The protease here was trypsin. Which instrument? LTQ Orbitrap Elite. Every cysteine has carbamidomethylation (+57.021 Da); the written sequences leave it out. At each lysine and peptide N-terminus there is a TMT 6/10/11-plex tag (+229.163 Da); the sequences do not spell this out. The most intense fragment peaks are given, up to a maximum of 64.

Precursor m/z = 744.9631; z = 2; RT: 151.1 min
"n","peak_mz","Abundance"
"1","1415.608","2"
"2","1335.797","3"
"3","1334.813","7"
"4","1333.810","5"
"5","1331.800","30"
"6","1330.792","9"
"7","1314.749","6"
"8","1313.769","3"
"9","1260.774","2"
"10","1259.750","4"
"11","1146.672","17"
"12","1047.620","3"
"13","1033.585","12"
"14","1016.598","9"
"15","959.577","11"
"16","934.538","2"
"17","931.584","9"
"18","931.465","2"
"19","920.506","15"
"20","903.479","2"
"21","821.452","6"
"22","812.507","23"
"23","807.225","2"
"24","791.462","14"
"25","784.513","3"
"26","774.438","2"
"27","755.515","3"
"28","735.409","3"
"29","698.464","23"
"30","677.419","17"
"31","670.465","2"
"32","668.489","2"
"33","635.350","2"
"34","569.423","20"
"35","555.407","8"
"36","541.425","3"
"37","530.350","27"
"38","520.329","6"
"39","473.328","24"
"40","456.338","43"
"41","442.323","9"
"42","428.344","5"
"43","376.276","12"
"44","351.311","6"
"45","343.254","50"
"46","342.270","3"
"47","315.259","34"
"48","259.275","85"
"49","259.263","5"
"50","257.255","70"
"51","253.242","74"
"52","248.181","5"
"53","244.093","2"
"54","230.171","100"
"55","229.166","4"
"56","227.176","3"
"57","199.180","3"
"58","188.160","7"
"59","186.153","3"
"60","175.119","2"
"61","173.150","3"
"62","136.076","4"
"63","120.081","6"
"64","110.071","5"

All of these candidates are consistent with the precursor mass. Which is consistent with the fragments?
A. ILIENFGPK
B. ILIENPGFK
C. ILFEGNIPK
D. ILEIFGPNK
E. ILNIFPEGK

Candidate A. b and y ion matches: 15 for A, 11 for B, 7 for C, 7 for D and 5 for E.

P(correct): 99%
Assignments: intact tag = 230.171, b1 = 343.254, b2 = 456.338, a1 = 315.259, y3 = 530.350, y2 = 473.328, b5 = 812.507, b4 = 698.464, b3 = 569.423, y4 = 677.419, y8 = 1146.672, y6 = 920.506, y5 = 791.462, y7 = 1033.585, y1 = 376.276, b6 = 959.577, b7 = 1016.598, a6 = 931.584, imm F = 120.081, a2 = 428.344, a3 = 541.425, a5 = 784.513, int. LI-CO = 199.180, int. LI = 227.176, int. EN = 244.093, y6-NH3 = 903.479, y5-NH3 = 774.438
Likely co-fragmented peptide: LVLISVDGSK (2+, m/z 744.97): b2 = 442.323, y3 = 520.329, b3 = 555.407, b4 = 668.489, y6 = 821.452, y7 = 934.538, y8 = 1047.620